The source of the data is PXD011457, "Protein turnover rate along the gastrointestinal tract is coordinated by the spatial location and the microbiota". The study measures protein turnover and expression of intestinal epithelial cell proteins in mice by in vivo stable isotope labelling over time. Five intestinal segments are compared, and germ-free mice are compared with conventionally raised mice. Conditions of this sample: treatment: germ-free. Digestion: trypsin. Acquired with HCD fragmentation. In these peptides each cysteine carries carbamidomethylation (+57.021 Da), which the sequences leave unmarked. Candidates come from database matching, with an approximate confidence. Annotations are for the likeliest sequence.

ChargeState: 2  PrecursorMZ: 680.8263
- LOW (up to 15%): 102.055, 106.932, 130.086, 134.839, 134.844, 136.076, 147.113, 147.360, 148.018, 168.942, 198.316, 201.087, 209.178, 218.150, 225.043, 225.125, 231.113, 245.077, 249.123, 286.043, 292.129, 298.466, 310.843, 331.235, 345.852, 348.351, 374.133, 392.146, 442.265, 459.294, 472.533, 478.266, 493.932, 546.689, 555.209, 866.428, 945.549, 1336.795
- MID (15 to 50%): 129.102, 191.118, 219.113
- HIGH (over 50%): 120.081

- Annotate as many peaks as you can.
  147.113 [y1] | 218.150 [y2] | 331.235 [y3] | 459.294 [y4] | 866.428 [y7] | 219.113 [b2] | 129.102 [y1-H2O] | 130.086 [y1-NH3] | 442.265 [y4-NH3] | 191.118 [a2] | 201.087 [internal AE] | 245.077 [internal DE] | 292.129 [internal YQ] | 374.133 [internal EFD-H2O] | 392.146 [internal EFD] | 555.209 [internal FDEY] | 102.055 [immonium E] | 120.081 [immonium F] | 136.076 [immonium Y]

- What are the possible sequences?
  * FAEFDEYQLAK - 99%